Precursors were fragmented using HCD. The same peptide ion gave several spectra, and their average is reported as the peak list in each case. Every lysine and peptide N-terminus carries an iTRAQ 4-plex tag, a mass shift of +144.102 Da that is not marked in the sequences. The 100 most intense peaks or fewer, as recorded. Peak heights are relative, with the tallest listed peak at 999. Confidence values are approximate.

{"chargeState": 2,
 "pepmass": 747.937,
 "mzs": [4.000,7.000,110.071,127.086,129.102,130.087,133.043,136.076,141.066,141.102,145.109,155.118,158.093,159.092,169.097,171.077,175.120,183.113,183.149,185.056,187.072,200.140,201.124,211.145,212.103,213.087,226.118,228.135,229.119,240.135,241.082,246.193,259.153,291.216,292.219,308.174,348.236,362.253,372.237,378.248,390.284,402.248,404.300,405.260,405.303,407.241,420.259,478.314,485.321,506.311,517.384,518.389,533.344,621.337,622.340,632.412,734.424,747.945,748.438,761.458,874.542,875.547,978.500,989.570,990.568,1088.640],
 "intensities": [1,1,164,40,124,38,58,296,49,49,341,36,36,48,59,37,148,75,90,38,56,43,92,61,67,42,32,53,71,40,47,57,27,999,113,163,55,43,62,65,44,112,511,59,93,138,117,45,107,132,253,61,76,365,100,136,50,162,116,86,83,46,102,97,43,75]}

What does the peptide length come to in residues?
A total of 10 residues.

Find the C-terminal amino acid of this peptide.
K (lysine).

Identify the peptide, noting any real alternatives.
YVVDLEDIIK 99%

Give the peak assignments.
136.076: Y immonium | 145.109: intact tag | 201.124: internal DL-CO | 229.119: internal DL | 291.216: y1 | 292.219: y1 isotope | 308.174: b1 | 404.300: y2 | 405.303: y2 isotope | 407.241: b2 | 478.314: a3 | 506.311: b3 | 517.384: y3 | 518.389: y3 isotope | 621.337: b4 | 622.340: b4 isotope | 632.412: y4 | 734.424: b5 | 747.945: prec²⁺ | 748.438: prec²⁺ isotope | 761.458: y5 | 874.542: y6 | 875.547: y6 isotope | 978.500: b7 | 989.570: y7 | 990.568: y7 isotope | 1088.640: y8